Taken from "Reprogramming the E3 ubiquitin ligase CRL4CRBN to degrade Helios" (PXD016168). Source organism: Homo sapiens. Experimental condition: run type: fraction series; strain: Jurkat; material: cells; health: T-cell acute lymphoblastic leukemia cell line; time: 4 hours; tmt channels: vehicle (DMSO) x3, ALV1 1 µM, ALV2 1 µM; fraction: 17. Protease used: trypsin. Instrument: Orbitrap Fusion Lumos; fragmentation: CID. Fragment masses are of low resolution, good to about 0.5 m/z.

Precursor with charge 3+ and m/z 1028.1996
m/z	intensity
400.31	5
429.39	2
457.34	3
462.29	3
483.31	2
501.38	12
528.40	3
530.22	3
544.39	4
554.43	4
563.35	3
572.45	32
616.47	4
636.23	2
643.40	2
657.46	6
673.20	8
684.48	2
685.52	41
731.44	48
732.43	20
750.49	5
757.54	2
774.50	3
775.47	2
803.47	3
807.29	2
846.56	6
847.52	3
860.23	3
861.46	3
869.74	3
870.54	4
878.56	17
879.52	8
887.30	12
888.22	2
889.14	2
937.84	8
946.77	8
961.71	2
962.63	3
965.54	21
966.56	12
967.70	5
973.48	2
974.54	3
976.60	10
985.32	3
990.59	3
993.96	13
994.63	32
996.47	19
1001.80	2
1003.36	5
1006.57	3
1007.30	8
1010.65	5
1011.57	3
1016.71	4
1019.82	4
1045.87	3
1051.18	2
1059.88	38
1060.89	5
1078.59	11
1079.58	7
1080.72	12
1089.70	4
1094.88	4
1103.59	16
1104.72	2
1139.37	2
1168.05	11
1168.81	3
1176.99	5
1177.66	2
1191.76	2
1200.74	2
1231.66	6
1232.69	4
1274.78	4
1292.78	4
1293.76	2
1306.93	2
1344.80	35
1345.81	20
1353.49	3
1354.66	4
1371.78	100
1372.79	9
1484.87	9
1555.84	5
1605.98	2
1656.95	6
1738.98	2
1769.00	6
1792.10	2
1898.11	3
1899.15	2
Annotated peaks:
y4 462.29
y9++ 483.31
y5 563.35
y7 731.44
y7 13C 732.43
b6 846.56
b6 13C 847.52
y8 878.56
y8 13C 879.52
b14-H2O++ 887.30
b15-H2O++ 937.84
b15++ 946.77
y9 965.54
y9 13C 966.56
b7 974.54
y18++ 990.59
b16-H2O++ 993.96
b17++ 1059.88
y10 1078.59
y10 13C 1079.58
b8 1103.59
b8 13C 1104.72
y11 1191.76
b9 1231.66
b9 13C 1232.69
y12-H2O 1274.78
y12 1292.78
y12 13C 1293.76
b10 1344.80
b10 13C 1345.81
y16 1738.98
Peptide candidates:
- (tmt)-LSTESVQEQLPYSVTLISM(ox)PATTEGR	99%
Mods: a TMT 6/10/11-plex tag on the N-terminus and oxidation on M19
Molecular formula: C130[13C]4H221N32[15N]O47S
Monoisotopic mass: 3081.5743 Da
Explained intensity: 41%
Backbone bonds with an ion: 13 of 25
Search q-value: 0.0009
Protein: LIM domain kinase 2 (LIMK2, P53671)
Residues: 137-162
Residues the ladder does not order: L1-V6, P11-V14, P20-A21, T23-R26